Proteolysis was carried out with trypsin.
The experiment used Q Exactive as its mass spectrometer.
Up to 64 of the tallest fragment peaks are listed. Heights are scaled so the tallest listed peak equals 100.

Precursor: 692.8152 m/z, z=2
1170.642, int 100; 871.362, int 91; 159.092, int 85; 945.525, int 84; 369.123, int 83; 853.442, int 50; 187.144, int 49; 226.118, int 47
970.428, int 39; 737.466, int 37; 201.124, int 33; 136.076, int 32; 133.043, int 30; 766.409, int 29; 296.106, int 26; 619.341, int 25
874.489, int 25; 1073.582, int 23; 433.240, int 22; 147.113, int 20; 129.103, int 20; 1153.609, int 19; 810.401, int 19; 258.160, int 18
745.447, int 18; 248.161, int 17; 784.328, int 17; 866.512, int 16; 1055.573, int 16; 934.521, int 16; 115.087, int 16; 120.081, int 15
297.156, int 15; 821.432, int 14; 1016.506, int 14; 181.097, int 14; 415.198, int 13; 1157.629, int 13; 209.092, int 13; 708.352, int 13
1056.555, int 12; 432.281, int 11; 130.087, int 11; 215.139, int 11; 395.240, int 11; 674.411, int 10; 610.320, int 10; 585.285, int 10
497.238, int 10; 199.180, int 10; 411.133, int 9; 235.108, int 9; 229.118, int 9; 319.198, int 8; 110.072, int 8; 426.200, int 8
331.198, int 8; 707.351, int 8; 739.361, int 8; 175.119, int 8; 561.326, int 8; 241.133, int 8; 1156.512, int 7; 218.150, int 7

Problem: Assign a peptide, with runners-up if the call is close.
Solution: [Gln->pyro-Glu]-QPC[Carbamidomethyl]YSFSVNTAK
Reliability: secure, 99%

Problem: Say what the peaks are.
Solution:
m/z 369.12: b3
m/z 853.44: y8
m/z 201.12: y2-NH3
m/z 136.08: immonium Y
m/z 133.04: immonium C(cam)
m/z 766.41: y7
m/z 619.34: y6
m/z 433.24: y4
m/z 147.11: y1
m/z 129.10: y1-H2O
m/z 120.08: immonium F
m/z 1016.51: y9
m/z 181.10: a2
m/z 209.09: b2
m/z 130.09: y1-NH3
m/z 411.13: internal-C[Carbamidomethyl]YS
m/z 319.20: y3
m/z 218.15: y2
Probable second peptide in the scan: TIPQAEALEAITK (2+), giving b2 215.14, y2 248.16, y4 432.28, y5 561.33, y6 674.41, y7 745.45, y8 874.49, y9 945.53, y10 1073.58, y11 1170.64